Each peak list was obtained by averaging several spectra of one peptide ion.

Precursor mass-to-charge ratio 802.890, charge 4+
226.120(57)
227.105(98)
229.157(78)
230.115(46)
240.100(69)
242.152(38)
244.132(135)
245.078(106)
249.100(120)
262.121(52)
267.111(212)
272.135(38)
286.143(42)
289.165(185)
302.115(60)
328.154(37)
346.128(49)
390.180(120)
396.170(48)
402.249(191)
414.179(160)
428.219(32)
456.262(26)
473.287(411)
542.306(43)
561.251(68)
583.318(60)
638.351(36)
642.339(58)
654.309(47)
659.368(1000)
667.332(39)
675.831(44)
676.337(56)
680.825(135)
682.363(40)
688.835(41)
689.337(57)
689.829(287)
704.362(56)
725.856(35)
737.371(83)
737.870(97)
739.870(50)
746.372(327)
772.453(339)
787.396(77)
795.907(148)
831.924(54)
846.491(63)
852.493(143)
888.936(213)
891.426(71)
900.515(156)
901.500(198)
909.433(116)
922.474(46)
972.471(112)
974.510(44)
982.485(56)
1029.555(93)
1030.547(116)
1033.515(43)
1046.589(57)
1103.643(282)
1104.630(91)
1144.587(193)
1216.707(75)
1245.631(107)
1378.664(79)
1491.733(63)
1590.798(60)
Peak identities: 289.165 [y2], 402.249 [y3], 473.287 [y4], 659.368 [y5], 772.453 [y6], 901.500 [y7], 1030.547 [y8], 267.111 [b2], 414.179 [b3], 561.251 [b4], 746.372 [b6], 909.433 [b7], 654.309 [b11^2], 1378.664 [b12], 689.829 [b12^2], 1491.733 [b13], 1590.798 [b14], 795.907 [b14^2], 888.936 [b16^2], 272.135 [y2-NH3], 456.262 [y4-NH3], 642.339 [y5-NH3], 249.100 [b2-H2O], 396.170 [b3-H2O], 891.426 [b7-H2O], 680.825 [b12-H2O^2], 737.371 [b13-H2O^2], 737.870 [b13-NH3^2], 787.396 [b14-NH3^2], 226.120 [internal TAA-H2O], 227.105 [internal PE], 244.132 [internal TAA], 245.078 [internal DE], 286.143 [internal VAD], 302.115 [internal DW], 328.154 [internal PET], 346.128 [internal TDE], 583.318 [internal PETAAL]
Candidates:
1. EHFFGKYPETAALVADWTDEQ[Deamidated]IWALNR	99%
PTMs: deamidation on Q21; Formula: C149H210N36O44; Source protein: Pyruvate dehydrogenase E1 component (aceE, P0AFG8); Residues: 336-362

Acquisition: The specimen is from Escherichia coli. Frag. method: HCD.